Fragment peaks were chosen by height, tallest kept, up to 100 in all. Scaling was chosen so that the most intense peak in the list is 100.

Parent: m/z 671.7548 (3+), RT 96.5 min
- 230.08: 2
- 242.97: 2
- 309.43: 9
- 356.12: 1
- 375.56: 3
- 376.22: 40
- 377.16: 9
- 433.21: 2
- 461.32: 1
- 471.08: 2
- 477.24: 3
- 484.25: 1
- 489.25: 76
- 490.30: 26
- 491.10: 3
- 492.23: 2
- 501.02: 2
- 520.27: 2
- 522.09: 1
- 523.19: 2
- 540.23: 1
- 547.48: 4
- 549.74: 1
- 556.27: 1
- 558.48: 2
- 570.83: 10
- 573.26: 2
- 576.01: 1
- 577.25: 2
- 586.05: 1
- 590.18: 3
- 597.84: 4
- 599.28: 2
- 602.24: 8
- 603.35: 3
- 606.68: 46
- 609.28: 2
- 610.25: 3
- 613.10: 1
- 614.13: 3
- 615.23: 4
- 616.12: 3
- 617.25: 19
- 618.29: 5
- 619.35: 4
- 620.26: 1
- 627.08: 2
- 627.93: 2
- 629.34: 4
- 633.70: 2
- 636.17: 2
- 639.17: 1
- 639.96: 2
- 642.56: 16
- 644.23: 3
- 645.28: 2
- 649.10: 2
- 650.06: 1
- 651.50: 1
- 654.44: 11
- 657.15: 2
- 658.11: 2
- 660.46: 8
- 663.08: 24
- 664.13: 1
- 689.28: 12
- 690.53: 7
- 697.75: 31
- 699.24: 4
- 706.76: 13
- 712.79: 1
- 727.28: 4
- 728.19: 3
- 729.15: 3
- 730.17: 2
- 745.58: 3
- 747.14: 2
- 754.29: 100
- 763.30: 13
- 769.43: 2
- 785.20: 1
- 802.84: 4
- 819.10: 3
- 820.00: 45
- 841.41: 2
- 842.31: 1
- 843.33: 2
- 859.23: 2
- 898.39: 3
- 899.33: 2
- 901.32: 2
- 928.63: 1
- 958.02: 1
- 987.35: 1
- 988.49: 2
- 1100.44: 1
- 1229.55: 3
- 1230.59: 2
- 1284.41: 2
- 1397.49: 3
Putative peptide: (tmt)-ITNININQALSILK(tmt)
Reliability: 0.99
Modifications: a TMT 6/10/11-plex tag on the N-terminus and a TMT 6/10/11-plex tag on K14; Formula: C85[13C]8H163N21[15N]2O25; Calculated mass: 2012.2400 Da; Share of listed intensity explained: 59%; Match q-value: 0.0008; Protein: Kinetochore-associated protein 1 (KNTC1, P50748); Residues: 1544-1557; Order taken from the database: I1-I6, N7-Q8
Fragment assignments:
y1	376.22
y2	489.25
y3	602.24
y4	689.28
b6	898.39
b8^2+	570.83
b9^2+	606.68
b11^2+	706.76
b12^2+	763.30
b11-H2O^2+	697.75
b12-H2O^2+	754.29
b10^2+ or y10-H2O^2+	663.08
y1 iso1	377.16
y2 iso1	490.30
y3 iso1	603.35
b6 iso1	899.33

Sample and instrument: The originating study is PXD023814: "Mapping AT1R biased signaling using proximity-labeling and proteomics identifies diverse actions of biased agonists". The origin of the sample is Homo sapiens. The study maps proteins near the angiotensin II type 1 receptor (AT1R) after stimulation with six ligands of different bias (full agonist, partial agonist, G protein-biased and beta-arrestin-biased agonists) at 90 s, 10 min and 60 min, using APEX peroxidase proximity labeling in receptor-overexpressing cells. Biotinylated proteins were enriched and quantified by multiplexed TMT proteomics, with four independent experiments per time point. Sample conditions: material: cells (streptavidin-enriched proximity-labeled proteins); genotype: doxycycline-inducible AT1R-APEX overexpression; extract: biotin-streptavidin enrichment; method: TMT multiplexed labeling, Orbitrap. Digestion enzyme: trypsin. Fragment ions were generated by CID. Fragment masses are of low resolution, good to about 0.5 m/z.